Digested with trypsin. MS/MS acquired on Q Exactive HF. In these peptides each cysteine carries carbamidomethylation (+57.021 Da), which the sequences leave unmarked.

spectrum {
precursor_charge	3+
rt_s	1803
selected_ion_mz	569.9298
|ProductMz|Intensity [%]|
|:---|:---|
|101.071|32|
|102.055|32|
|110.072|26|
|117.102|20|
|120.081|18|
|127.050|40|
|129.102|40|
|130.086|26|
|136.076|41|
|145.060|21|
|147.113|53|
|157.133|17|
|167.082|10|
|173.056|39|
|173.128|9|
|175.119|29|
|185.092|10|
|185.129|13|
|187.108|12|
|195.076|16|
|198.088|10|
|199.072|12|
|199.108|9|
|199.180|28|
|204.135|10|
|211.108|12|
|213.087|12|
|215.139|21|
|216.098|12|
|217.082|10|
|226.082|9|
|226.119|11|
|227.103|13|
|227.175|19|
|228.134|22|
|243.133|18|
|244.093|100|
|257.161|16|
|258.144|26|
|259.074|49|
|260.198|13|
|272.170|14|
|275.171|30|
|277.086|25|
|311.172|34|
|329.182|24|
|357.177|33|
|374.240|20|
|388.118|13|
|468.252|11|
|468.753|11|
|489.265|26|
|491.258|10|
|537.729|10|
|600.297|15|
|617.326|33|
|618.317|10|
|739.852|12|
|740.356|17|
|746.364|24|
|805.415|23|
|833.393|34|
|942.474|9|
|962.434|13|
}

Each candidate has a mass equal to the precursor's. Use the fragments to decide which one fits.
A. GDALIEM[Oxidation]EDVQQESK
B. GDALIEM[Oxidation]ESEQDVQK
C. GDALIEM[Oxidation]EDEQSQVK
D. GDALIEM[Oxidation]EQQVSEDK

Candidate B. b and y ion matches: 6 for A, 11 for B, 7 for C and 6 for D.

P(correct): 0.99
Annotation: 101.071: immonium Q | 102.055: immonium E | 129.102: y1-H2O | 130.086: y1-NH3 | 145.060: a2 | 147.113: y1 | 173.056: b2 | 216.098: a3 | 226.082: b3-H2O | 244.093: b3 | 257.161: y2-H2O | 258.144: y2-NH3 | 275.171: y2 | 329.182: a4 | 357.177: b4 | 374.240: y3 | 489.265: y4 | 600.297: y5-NH3 | 617.326: y5 | 746.364: y6 | 833.393: y7 | 962.434: y8